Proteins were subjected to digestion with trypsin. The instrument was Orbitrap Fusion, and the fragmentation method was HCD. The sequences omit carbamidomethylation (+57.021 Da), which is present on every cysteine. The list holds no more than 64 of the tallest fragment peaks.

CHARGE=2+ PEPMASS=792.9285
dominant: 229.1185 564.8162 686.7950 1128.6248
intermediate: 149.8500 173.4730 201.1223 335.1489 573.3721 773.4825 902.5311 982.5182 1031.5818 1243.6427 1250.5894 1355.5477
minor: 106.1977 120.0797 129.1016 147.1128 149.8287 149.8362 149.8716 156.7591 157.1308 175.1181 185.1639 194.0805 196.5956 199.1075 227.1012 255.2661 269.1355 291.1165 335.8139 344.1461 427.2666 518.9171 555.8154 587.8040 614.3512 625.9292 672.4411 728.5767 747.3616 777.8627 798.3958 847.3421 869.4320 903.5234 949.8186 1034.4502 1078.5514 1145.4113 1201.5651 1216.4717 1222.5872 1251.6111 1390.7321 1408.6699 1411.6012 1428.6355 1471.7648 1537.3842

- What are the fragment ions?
  y1 +K 147.1128, y4 +K[GG]AL 573.3721, y5 +V 672.4411, y6 +T 773.4825, y7 +E 902.5311, y8 +E 1031.5818, y9 +P 1128.6248, y9^2+ 564.8162, y10 +D 1243.6427, y12 +DI 1471.7648, b2 +ID 229.1185, y1-H2O 129.1016, y9-H2O^2+ 555.8154, a2 201.1223, DID internal 344.1461, K[GG]AL internal 427.2666, PEETVK[GG] internal 798.3958

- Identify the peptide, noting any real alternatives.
  IDIDPEETVK[GG]ALK
Match confidence: 0.95

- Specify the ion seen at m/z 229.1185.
  m/z 229.1185 represents b2, namely the first 2 residues (ID), charge 1+.

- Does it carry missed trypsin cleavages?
  Zero.

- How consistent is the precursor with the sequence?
  Calc. m/z 792.9276, error +1.1 ppm.

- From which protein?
  UV excision repair protein RAD23 homolog B (Rad23b, P54728), residues 15 to 27.